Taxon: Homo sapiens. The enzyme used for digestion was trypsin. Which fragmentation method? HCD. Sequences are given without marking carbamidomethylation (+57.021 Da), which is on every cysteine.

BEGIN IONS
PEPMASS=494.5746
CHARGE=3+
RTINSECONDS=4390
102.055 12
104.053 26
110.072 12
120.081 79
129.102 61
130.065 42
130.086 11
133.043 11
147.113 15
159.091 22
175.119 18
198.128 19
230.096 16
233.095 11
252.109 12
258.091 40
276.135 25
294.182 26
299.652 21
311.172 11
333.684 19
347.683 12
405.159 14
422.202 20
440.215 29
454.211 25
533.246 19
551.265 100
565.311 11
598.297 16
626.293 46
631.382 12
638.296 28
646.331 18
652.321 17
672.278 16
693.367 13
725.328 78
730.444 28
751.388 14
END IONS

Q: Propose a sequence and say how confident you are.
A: EAKEWLSSPCFK [0.99]

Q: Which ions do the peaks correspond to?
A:
  551.265 y4
  120.081 imm. F
  725.328 y6
  129.102 y1-H2O
  626.293 b5-H2O
  258.091 internal-PC
  440.215 b4-H2O
  638.296 y5
  294.182 y2
  454.211 y3
  276.135 y4²⁺
  159.091 imm. W
  230.096 internal-PC-CO
  147.113 y1
  405.159 internal-PCF
  102.055 a1
  133.043 imm. C(cam)
  130.086 y1-NH3
  311.172 b3-H2O

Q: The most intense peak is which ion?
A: m/z 551.265 corresponds to y4, i.e. the last 4 residues (PCFK), charge 1+.

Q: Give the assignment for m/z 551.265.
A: The peak at m/z 551.265 is y4: the last 4 residues (PCFK), charge 1+.